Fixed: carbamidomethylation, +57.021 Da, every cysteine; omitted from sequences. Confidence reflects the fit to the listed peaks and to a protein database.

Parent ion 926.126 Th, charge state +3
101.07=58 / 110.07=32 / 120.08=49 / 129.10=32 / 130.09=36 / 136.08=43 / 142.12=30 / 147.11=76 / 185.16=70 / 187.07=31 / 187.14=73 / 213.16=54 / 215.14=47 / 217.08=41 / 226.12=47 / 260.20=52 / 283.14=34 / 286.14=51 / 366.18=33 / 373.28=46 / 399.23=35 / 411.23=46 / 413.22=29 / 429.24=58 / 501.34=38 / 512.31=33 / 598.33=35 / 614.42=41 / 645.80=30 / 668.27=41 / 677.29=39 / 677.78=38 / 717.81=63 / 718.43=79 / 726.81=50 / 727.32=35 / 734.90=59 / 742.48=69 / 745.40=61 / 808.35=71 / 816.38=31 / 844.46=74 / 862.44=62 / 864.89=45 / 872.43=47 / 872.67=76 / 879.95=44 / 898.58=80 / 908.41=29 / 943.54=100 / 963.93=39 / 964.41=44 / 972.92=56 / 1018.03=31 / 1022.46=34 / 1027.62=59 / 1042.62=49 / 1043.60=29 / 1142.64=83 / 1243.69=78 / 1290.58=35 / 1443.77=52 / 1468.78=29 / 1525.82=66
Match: IVDTICNCFQGPQTDEGVQLQIIK
How sure: moderate, 80%
Also possible: IVETVCNCFQGPQTDEGVQLQIIK, very low, 15%
The evidence is split between these peptides.
Annotated peaks, taking the likeliest candidate: {"147.11": "y1", "260.20": "y2", "373.28": "y3", "187.14": "y3++", "501.34": "y4", "614.42": "y5", "742.48": "y6", "898.58": "y8", "1027.62": "y9", "1142.64": "y10", "1243.69": "y11", "1468.78": "y13", "734.90": "y13++", "1525.82": "y14", "213.16": "b2", "429.24": "b4", "816.38": "b7", "129.10": "y1-H2O", "130.09": "y1-NH3", "411.23": "b4-H2O", "1290.58": "b11-H2O", "185.16": "a2", "283.14": "internal-QGP", "286.14": "internal-EGV", "101.07": "imm Q", "120.08": "imm F"}

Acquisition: Proteins were proteolysed with trypsin. Spectra were recorded on Q Exactive using HCD fragmentation.